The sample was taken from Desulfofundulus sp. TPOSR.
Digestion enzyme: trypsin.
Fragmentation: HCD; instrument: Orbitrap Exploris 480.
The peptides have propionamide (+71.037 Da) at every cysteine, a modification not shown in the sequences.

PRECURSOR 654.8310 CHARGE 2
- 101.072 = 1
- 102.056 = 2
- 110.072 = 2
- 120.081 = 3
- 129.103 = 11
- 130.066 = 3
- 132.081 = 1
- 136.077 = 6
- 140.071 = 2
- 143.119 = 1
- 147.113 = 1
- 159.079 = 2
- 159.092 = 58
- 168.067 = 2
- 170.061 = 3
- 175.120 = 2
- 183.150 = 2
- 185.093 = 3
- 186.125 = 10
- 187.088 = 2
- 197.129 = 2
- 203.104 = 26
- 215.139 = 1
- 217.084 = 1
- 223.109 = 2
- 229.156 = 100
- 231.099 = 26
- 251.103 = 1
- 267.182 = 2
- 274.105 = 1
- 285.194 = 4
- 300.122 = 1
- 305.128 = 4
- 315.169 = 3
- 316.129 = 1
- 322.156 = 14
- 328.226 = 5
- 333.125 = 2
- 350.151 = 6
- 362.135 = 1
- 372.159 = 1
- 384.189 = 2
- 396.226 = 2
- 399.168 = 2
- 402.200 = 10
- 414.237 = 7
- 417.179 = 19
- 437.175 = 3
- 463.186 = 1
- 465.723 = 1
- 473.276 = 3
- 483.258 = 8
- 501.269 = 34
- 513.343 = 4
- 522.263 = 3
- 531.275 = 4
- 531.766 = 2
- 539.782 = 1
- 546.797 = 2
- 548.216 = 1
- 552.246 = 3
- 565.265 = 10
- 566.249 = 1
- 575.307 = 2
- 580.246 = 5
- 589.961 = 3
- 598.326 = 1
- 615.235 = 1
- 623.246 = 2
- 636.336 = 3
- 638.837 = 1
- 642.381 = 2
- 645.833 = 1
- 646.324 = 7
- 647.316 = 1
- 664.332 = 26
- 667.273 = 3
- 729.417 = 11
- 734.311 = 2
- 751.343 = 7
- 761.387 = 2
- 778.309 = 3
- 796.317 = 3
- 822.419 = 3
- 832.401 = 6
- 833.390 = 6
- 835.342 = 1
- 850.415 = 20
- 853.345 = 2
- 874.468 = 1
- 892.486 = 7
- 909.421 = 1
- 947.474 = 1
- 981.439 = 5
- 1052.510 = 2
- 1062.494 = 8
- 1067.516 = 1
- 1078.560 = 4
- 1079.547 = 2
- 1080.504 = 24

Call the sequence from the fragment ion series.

Since the precursor at m/z 654.8310 has charge 2+, its neutral mass is 1307.647 Da.

y fragments, read from the C-terminus, starting with one water and one proton (19.018):
y2 229.156: +210.138 = a gap that fits L/I + P (order open)
y3 328.226: +99.070 = V
y5 513.343: +185.117 = a gap that fits G + K (order open)
y6 642.381: +129.038 = E
y7 729.417: +87.036 = S
y8 892.486: +163.069 = Y
y9 1078.560: +186.074 = W
The gap from the last y ion to the whole peptide (MH+) is 230.09, which corresponds to a gap that fits E + T, or M + V (order open)

From a start of one proton (1.007), the b ions read from the N-terminal end:
b2 231.099: +230.092 = a gap that fits E + T, or M + V (order open)
b3 417.179: +186.080 = W
b4 580.246: +163.067 = Y
b5 667.273: +87.027 = S
b6 796.317: +129.044 = E
b7 853.345: +57.028 = G
b8 981.439: +128.094 = K
b9 1080.504: +99.065 = V
Whole peptide (MH+, less water) minus the last b ion: 210.14 = a gap that fits L/I + P (order open)

Reading, N- to C-terminus: {230.092}WYSEGKV{210.138} (unresolved stretches are given as masses).

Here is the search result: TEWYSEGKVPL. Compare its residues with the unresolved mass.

Gap 230.092 -> TE (230.090)
Gap 210.138 -> PL (210.137)
Calculated mass 1307.640 Da; observed 1307.647 Da.

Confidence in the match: very high
Peak labels: 102.06 is Imm-E, 136.08 is Imm-Y, 159.09 is Imm-W, 186.13 is internal GK, 197.13 is internal VP, 203.10 is a2, 217.08 is internal SE, 223.11 is internal YS-CO, 229.16 is y2, 231.10 is b2, 251.10 is internal YS, 274.11 is internal SEG, 285.19 is internal GKV, 315.17 is internal EGK, 316.13 is internal EW, 322.16 is internal WY-CO, 328.23 is y3, 350.15 is internal WY, 399.17 is b3-H2O, 402.20 is internal SEGK, 414.24 is internal EGKV, 417.18 is b3, 513.34 is y5, 531.28 is y9-NH3(2+), 539.78 is y9(2+), 552.25 is a4, 580.25 is b4, 642.38 is y6, 645.83 is precursor-H2O(2+), 646.32 is precursor-NH3(2+), 667.27 is b5, 729.42 is y7, 778.31 is b6-H2O, 796.32 is b6, 835.34 is b7-H2O, 853.35 is b7, 874.47 is y8-H2O, 892.49 is y8, 981.44 is b8, 1052.51 is a9, 1062.49 is b9-H2O, 1078.56 is y9, 1080.50 is b9